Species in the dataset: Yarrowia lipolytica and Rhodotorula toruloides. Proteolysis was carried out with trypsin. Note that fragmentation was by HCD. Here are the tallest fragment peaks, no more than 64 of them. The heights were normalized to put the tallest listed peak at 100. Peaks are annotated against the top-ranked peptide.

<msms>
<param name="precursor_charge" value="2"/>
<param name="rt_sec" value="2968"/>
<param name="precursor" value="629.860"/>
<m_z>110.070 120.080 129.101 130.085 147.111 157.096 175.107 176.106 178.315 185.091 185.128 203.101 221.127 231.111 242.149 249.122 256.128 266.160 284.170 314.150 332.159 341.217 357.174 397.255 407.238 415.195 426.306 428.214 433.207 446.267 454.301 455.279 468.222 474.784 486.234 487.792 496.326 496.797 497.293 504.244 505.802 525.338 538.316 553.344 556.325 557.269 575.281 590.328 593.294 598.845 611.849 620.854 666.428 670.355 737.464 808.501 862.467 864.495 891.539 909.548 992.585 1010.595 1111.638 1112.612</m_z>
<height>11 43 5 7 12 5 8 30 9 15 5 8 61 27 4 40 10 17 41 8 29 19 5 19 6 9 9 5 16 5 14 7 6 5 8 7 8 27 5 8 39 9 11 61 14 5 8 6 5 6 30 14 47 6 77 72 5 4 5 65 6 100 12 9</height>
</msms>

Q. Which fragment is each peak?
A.
110.070: imm(H)
120.080: imm(F)
129.101: y1-H2O
130.085: y1-NH3
147.111: y1
157.096: int. GV
175.107: int. TT-CO
185.091: int. TT-H2O
185.128: int. AL
203.101: int. TT
221.127: a2
231.111: b2-H2O
242.149: int. ALG
249.122: b2
266.160: y2-H2O
284.170: y2
332.159: b3-H2O
341.217: int. ALGV
397.255: y3
407.238: int. GVIH
433.207: b4-H2O
455.279: y9++
496.326: y4
496.797: y10-H2O++
497.293: y10-NH3++
504.244: b5-H2O
505.802: y10++
553.344: y5
556.325: y11++
575.281: b6-H2O
593.294: b6
620.854: p-H2O++
666.428: y6
737.464: y7
808.501: y8
862.467: b9
891.539: y9-H2O
909.548: y9
992.585: y10-H2O
1010.595: y10
1111.638: y11
1112.612: b11

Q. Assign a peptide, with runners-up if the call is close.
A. FTTTAALGVIHK
ID confidence: 99%
Alternative assignments: none close

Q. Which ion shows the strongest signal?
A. The ion y10 accounts for m/z 1010.595: the last 10 residues (TTAALGVIHK), charge 1+.

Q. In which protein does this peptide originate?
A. 26S proteasome regulatory subunit RPN2 (FGENESH: predicted gene_3.233, A0A0K3CFE6, Rhodotorula toruloides), residues 404 to 415; the same sequence is also encoded elsewhere (other genes: 2).

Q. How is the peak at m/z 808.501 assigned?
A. That peak, m/z 808.501, is y8: the last 8 residues (AALGVIHK), charge 1+.